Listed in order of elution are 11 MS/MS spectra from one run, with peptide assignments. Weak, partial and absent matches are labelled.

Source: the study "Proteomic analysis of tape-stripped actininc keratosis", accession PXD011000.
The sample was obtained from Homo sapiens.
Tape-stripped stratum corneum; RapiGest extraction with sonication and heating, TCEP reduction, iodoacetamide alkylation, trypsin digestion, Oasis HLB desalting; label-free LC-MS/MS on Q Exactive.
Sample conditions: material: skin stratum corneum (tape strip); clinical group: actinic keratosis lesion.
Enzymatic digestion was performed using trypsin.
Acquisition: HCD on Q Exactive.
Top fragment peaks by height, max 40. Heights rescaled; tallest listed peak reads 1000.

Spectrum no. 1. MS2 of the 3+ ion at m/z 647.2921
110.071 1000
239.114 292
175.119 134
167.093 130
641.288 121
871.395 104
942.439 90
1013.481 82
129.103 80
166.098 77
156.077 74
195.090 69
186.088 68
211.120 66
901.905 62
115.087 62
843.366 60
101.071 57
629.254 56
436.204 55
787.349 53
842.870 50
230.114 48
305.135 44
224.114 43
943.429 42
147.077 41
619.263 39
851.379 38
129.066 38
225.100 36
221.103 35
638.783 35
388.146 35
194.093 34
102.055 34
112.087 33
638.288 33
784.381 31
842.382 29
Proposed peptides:
- HTQNSSSGQAASSH(cam)EQAR	unlikely, 30%
- HTQNSSSGQAASSHE(cam)QAR	unlikely, 5%
The doubt is over which residue is modified.
Fragment ions (first sequence):
110.071 1000 Imm-H
239.114 292 b2
175.119 134 y1
167.093 130 ?
641.288 121 precursor-H2O^3
871.395 104 y7
942.439 90 y8
1013.481 82 y9
129.103 80 ?
166.098 77 ?
156.077 74 ?
195.090 69 ?
186.088 68 int GQ
211.120 66 a2
901.905 62 y17^2
115.087 62 ?
843.366 60 y16-NH3^2+i
101.071 57 Imm-Q
629.254 56 ?
436.204 55 y7^2
787.349 53 y15^2
842.870 50 y16-NH3^2
230.114 48 int TQ
305.135 44 ?
224.114 43 ?
943.429 42 ?
147.077 41 ?
619.263 39 ?
851.379 38 y16^2
129.066 38 ?
225.100 36 ?
221.103 35 b2-H2O
638.783 35 ?
388.146 35 ?
194.093 34 ?
102.055 34 Imm-E
112.087 33 Imm-R-NH3
638.288 33 ?
784.381 31 y6
842.382 29 y16-H2O^2

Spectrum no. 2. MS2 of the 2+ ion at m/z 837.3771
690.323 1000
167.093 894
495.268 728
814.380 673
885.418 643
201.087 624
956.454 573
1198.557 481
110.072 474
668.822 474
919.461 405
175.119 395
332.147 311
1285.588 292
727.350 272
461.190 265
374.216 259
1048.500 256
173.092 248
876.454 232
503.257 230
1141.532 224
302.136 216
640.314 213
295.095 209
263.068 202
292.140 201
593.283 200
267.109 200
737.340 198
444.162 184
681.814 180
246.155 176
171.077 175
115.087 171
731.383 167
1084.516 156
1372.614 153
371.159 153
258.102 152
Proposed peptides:
- AETSSGGQAASSHEQAR	confident, 99%
Modified residues: none
Stretches of unproven order: A1-E2
Fragment ions:
690.323 1000 ?
167.093 894 ?
495.268 728 ?
814.380 673 y7
885.418 643 y8
201.087 624 b2
956.454 573 y9
1198.557 481 y12
110.072 474 Imm-H
668.822 474 ?
919.461 405 ?
175.119 395 y1
332.147 311 ?
1285.588 292 y13
727.350 272 y6
461.190 265 ?
374.216 259 y3
1048.500 256 ?
173.092 248 a2
876.454 232 ?
503.257 230 y4
1141.532 224 y11
302.136 216 b3
640.314 213 y5
295.095 209 ?
263.068 202 ?
292.140 201 ?
593.283 200 ?
267.109 200 int HE
737.340 198 y15^2
444.162 184 ?
681.814 180 ?
246.155 176 y2
171.077 175 ?
115.087 171 ?
731.383 167 ?
1084.516 156 y10
1372.614 153 y14
371.159 153 b4-H2O
258.102 152 ?

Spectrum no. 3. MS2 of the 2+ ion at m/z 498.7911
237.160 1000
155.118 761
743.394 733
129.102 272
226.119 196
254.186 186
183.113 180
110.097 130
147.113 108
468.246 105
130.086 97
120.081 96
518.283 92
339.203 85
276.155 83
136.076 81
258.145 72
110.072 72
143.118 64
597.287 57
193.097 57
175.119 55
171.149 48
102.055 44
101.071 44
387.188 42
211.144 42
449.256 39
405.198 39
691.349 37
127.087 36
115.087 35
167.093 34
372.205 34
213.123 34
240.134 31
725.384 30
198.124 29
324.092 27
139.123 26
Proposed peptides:
- (+26)-VKPQLEEK	unlikely, 30%
Fragment ions:
237.160 1000 b2-NH3
155.118 761 ?
743.394 733 y6
129.102 272 y1-H2O
226.119 196 int PQ
254.186 186 b2
183.113 180 ?
110.097 130 ?
147.113 108 y1
468.246 105 int PQLE
130.086 97 y1-NH3
120.081 96 ?
518.283 92 y4
339.203 85 int PQL
276.155 83 y2
136.076 81 ?
258.145 72 y2-H2O
110.072 72 ?
143.118 64 ?
597.287 57 int PQLEE
193.097 57 ?
175.119 55 ?
171.149 48 ?
102.055 44 Imm-E
101.071 44 Imm-Q
387.188 42 y3-H2O
211.144 42 ?
449.256 39 ?
405.198 39 y3
691.349 37 ?
127.087 36 ?
115.087 35 ?
167.093 34 ?
372.205 34 y6^2
213.123 34 ?
240.134 31 ?
725.384 30 y6-H2O
198.124 29 int PQ-CO
324.092 27 ?
139.123 26 ?

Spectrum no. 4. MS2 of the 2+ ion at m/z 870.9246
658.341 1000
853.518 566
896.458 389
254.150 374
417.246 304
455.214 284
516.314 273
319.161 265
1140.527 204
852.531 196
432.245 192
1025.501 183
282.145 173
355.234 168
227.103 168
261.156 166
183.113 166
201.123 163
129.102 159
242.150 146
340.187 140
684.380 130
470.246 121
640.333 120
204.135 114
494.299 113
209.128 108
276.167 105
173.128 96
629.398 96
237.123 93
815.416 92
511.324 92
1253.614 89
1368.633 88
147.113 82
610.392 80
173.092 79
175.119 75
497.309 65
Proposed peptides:
- VTATDLDEPDTLH(cam)TR	probable, 90%
Modified residues: carbamidomethylation on H13
Stretches of unproven order: V1-T2, A3-T4, P9-D10, T11-L12
Fragment ions:
658.341 1000 ?
853.518 566 ?
896.458 389 y7
254.150 374 b3-H2O
417.246 304 ?
455.214 284 int LDEP
516.314 273 ?
319.161 265 ?
1140.527 204 y9
852.531 196 ?
432.245 192 ?
1025.501 183 y8
282.145 173 ?
355.234 168 ?
227.103 168 ?
261.156 166 ?
183.113 166 b2-H2O
201.123 163 b2
129.102 159 ?
242.150 146 ?
340.187 140 ?
684.380 130 y5
470.246 121 y3
640.333 120 ?
204.135 114 ?
494.299 113 ?
209.128 108 ?
276.167 105 y2
173.128 96 a2
629.398 96 ?
237.123 93 ?
815.416 92 ?
511.324 92 ?
1253.614 89 y10
1368.633 88 y11
147.113 82 ?
610.392 80 ?
173.092 79 ?
175.119 75 y1
497.309 65 ?

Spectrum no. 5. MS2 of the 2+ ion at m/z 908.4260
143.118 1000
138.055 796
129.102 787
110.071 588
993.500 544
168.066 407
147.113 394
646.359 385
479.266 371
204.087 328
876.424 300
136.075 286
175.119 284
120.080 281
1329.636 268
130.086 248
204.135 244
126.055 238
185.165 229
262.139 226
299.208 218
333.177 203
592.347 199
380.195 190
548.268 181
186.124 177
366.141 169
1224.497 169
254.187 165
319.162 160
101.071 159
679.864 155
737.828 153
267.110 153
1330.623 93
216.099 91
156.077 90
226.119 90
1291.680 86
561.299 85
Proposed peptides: none found

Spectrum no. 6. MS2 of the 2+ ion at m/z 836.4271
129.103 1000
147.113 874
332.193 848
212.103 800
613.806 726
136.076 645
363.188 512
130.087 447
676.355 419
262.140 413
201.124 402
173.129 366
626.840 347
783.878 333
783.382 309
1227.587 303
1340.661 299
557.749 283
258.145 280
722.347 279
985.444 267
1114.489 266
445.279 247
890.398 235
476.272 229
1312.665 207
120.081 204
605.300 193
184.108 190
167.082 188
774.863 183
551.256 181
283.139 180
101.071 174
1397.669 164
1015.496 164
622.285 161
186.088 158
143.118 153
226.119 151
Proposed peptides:
- RH(cam)VFGESDELIGQK	possible, 45%
- (cam)-RHVFGESDELIGQK	unlikely, 10%
- RHVFGE(cam)SDELIGQK	unlikely, 5%
The doubt is over which residue is modified.
Fragment ions (first sequence):
129.103 1000 y1-H2O
147.113 874 y1
332.193 848 y3
212.103 800 ?
613.806 726 ?
136.076 645 ?
363.188 512 ?
130.087 447 y1-NH3
676.355 419 ?
262.140 413 ?
201.124 402 ?
173.129 366 ?
626.840 347 ?
783.878 333 ?
783.382 309 b6
1227.587 303 b10
1340.661 299 b11
557.749 283 b9^2
258.145 280 y2-NH3
722.347 279 ?
985.444 267 b8
1114.489 266 b9
445.279 247 y4
890.398 235 ?
476.272 229 ?
1312.665 207 a11
120.081 204 Imm-F
605.300 193 ?
184.108 190 ?
167.082 188 ?
774.863 183 ?
551.256 181 ?
283.139 180 ?
101.071 174 Imm-Q
1397.669 164 b12
1015.496 164 ?
622.285 161 ?
186.088 158 ?
143.118 153 ?
226.119 151 ?

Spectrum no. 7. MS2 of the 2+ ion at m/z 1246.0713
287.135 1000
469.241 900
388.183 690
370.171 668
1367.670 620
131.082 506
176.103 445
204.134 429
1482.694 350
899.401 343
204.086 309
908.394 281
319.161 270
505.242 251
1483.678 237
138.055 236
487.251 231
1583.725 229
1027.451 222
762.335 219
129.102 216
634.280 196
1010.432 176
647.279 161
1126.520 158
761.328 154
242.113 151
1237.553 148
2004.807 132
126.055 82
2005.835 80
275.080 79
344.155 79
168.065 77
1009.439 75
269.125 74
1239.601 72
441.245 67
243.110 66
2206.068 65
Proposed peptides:
- (cam)-TQTVC(cam)NFTDGALVQHQEWDGK	likely, 75%
Fragment ions:
287.135 1000 b2
469.241 900 b4-H2O
388.183 690 b3
370.171 668 b3-H2O
1367.670 620 y12
131.082 506 a1
176.103 445 ?
204.134 429 y2
1482.694 350 y13
899.401 343 y7
204.086 309 ?
908.394 281 b7
319.161 270 y3
505.242 251 y4
1483.678 237 ?
138.055 236 ?
487.251 231 b4
1583.725 229 y14
1027.451 222 y8
762.335 219 y6
129.102 216 y1-H2O
634.280 196 y5
1010.432 176 y8-NH3
647.279 161 b5
1126.520 158 y9
761.328 154 b6
242.113 151 ?
1237.553 148 precursor-NH3^2
2004.807 132 ?
126.055 82 ?
2005.835 80 ?
275.080 79 int C(cam)N
344.155 79 ?
168.065 77 ?
1009.439 75 b8
269.125 74 b2-H2O
1239.601 72 y10
441.245 67 ?
243.110 66 ?
2206.068 65 ?

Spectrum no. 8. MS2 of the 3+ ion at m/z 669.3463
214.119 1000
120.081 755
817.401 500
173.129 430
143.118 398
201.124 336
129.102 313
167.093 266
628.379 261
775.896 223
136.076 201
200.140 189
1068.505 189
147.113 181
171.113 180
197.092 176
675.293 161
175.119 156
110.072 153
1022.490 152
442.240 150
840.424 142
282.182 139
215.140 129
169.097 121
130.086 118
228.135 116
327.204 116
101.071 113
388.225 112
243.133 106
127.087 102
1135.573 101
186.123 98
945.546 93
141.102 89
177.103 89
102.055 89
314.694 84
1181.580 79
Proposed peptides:
- VNIEGGAIALGH(cam)PLGASGC(cam)R	possible, 40%
Fragment ions:
214.119 1000 b2
120.081 755 ?
817.401 500 y8
173.129 430 ?
143.118 398 ?
201.124 336 ?
129.102 313 ?
167.093 266 ?
628.379 261 ?
775.896 223 y16^2
136.076 201 ?
200.140 189 ?
1068.505 189 y10
147.113 181 ?
171.113 180 ?
197.092 176 b2-NH3
675.293 161 ?
175.119 156 y1
110.072 153 Imm-H
1022.490 152 ?
442.240 150 ?
840.424 142 y17^2
282.182 139 ?
215.140 129 ?
169.097 121 ?
130.086 118 ?
228.135 116 ?
327.204 116 b3
101.071 113 ?
388.225 112 ?
243.133 106 ?
127.087 102 ?
1135.573 101 ?
186.123 98 a2
945.546 93 ?
141.102 89 ?
177.103 89 ?
102.055 89 Imm-E
314.694 84 ?
1181.580 79 y11

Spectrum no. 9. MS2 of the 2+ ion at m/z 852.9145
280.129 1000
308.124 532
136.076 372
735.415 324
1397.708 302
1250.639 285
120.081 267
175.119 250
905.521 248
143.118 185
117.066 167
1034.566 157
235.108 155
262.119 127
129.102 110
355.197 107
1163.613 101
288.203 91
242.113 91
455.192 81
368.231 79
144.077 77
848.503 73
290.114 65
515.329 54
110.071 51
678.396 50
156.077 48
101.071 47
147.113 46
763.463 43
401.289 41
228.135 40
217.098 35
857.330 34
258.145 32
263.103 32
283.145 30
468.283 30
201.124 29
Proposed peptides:
- (cam)-SYFSEEGIGYNIIR	likely, 70%
Fragment ions:
280.129 1000 a2
308.124 532 b2
136.076 372 Imm-Y
735.415 324 y6
1397.708 302 y12
1250.639 285 y11
120.081 267 Imm-F
175.119 250 y1
905.521 248 y8
143.118 185 ?
117.066 167 a1
1034.566 157 y9
235.108 155 int FS
262.119 127 ?
129.102 110 ?
355.197 107 ?
1163.613 101 y10
288.203 91 y2
242.113 91 ?
455.192 81 b3
368.231 79 ?
144.077 77 ?
848.503 73 y7
290.114 65 b2-H2O
515.329 54 y4
110.071 51 ?
678.396 50 y5
156.077 48 ?
101.071 47 ?
147.113 46 ?
763.463 43 ?
401.289 41 y3
228.135 40 int NI
217.098 35 int FS-H2O
857.330 34 b7
258.145 32 ?
263.103 32 ?
283.145 30 ?
468.283 30 ?
201.124 29 ?

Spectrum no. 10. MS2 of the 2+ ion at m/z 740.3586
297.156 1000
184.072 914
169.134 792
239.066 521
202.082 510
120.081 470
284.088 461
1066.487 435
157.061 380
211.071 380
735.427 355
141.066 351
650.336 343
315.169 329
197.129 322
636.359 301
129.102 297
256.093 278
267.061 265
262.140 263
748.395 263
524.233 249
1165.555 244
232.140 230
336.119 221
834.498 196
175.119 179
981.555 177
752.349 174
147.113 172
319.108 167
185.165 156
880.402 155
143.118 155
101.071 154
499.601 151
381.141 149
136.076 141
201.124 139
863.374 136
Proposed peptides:
- (cam)-GSIVWQEVFDDK	possible, 60%
Fragment ions:
297.156 1000 b3-H2O
184.072 914 b2-H2O
169.134 792 ?
239.066 521 ?
202.082 510 b2
120.081 470 Imm-F
284.088 461 ?
1066.487 435 y8
157.061 380 ?
211.071 380 ?
735.427 355 ?
141.066 351 ?
650.336 343 ?
315.169 329 b3
197.129 322 ?
636.359 301 ?
129.102 297 y1-H2O
256.093 278 ?
267.061 265 ?
262.140 263 y2
748.395 263 ?
524.233 249 y4
1165.555 244 y9
232.140 230 ?
336.119 221 ?
834.498 196 ?
175.119 179 ?
981.555 177 ?
752.349 174 y6
147.113 172 y1
319.108 167 ?
185.165 156 ?
880.402 155 y7
143.118 155 ?
101.071 154 Imm-Q
499.601 151 ?
381.141 149 ?
136.076 141 ?
201.124 139 int SI
863.374 136 y7-NH3

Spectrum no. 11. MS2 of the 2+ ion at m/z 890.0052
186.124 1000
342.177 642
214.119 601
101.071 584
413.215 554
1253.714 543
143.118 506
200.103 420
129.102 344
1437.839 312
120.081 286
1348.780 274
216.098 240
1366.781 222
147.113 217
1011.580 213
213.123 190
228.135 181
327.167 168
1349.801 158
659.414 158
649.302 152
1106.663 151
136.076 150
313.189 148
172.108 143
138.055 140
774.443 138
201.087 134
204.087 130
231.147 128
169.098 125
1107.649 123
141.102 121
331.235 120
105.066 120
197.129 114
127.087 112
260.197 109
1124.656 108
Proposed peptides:
- NVQALEIE(-h2o)LQSQLALK	likely, 80%
Fragment ions:
186.124 1000 a2
342.177 642 b3
214.119 601 b2
101.071 584 Imm-Q
413.215 554 b4
1253.714 543 y11
143.118 506 ?
200.103 420 int QA
129.102 344 y1-H2O
1437.839 312 y13
120.081 286 ?
1348.780 274 y12-H2O
216.098 240 int QS
1366.781 222 y12
147.113 217 y1
1011.580 213 y9
213.123 190 ?
228.135 181 int VQ
327.167 168 ?
1349.801 158 ?
659.414 158 y6
649.302 152 ?
1106.663 151 y10-H2O
136.076 150 ?
313.189 148 int QAL
172.108 143 int QA-CO
138.055 140 ?
774.443 138 y14-H2O^2
201.087 134 ?
204.087 130 ?
231.147 128 ?
169.098 125 ?
1107.649 123 y10-NH3
141.102 121 ?
331.235 120 y3
105.066 120 ?
197.129 114 ?
127.087 112 ?
260.197 109 y2
1124.656 108 y10